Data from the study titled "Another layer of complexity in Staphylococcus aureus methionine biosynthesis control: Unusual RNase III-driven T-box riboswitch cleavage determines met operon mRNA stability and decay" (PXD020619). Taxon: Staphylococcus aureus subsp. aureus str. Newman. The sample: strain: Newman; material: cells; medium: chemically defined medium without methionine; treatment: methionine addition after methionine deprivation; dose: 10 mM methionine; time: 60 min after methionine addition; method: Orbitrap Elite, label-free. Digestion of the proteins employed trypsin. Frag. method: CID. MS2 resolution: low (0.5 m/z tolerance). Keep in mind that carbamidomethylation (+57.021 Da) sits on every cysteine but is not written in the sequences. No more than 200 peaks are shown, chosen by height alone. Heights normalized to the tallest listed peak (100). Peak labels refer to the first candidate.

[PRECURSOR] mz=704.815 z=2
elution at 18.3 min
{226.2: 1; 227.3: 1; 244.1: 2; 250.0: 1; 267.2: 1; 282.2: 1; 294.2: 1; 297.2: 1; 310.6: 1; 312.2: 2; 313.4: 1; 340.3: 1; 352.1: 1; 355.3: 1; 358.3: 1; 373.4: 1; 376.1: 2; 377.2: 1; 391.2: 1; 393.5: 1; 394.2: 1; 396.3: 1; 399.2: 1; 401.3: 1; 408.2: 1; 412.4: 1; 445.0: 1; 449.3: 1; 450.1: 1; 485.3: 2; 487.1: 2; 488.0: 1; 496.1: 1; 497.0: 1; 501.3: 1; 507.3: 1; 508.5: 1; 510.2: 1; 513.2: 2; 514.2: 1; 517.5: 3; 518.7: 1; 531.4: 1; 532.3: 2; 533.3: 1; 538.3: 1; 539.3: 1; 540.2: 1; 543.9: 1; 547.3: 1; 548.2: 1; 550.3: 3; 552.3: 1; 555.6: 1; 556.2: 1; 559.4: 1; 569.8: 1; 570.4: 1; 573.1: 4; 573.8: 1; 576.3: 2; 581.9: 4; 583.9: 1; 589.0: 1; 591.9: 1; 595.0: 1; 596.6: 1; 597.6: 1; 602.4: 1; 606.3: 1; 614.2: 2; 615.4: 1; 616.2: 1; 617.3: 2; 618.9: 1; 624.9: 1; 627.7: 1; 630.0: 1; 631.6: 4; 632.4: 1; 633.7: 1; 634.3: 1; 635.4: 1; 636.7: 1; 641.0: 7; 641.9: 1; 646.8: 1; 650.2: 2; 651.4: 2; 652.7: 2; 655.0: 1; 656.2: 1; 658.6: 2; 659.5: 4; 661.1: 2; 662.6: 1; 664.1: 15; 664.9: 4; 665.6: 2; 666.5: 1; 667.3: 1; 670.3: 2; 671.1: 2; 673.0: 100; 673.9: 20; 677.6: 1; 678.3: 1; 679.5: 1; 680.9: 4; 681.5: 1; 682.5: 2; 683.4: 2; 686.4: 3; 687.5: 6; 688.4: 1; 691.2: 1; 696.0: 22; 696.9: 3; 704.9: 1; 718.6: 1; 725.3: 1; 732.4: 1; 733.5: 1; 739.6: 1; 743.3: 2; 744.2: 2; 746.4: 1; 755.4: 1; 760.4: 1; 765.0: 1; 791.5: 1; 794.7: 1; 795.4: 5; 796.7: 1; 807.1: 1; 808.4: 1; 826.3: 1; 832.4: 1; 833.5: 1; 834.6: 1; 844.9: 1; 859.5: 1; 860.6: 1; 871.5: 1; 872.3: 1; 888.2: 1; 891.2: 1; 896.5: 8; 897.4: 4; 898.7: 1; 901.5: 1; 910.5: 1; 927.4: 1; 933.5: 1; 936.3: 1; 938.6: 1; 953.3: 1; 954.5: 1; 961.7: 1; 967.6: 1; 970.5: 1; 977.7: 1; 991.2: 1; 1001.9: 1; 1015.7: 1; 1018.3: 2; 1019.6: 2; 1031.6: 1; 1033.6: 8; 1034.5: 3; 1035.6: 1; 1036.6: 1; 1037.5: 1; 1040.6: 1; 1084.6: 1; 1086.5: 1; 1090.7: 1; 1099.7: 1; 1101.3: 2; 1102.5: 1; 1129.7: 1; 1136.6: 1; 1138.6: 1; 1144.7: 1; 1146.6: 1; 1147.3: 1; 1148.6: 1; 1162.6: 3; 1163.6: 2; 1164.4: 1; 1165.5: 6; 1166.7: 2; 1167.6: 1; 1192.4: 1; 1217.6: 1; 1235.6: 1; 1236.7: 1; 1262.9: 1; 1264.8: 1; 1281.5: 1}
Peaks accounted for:
- 244.1: y2 +PK
- 795.4: y6
- 896.5: y7 +T
- 1033.6: y8 +H
- 1162.6: y9 +E
- 581.9: y9^2
- 376.1: b3 +M(ox)VE
- 614.2: b5 +HT
- 743.3: b6 +E
- 1165.5: b9 +QFM(ox)
- 696.0: precursor-H2O^2
- 377.2: b3 13C
- 615.4: b5 13C
- 897.4: y7 13C
- 1034.5: y8 13C
- 1163.6: y9 13C
- 1166.7: b9 13C
Suggested sequence: M(ox)VEHTEQFM(ox)PK
ID confidence: 99%
Formula: C60H93N15O20S2; Explained intensity: 20%; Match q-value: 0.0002; Protein match: Queuine tRNA-ribosyltransferase (tgt, A6QHI1); Location: 231-241; Observed mass: 1407.615 Da; Order taken from the database: M1-V2, Q7-M9, P10-K11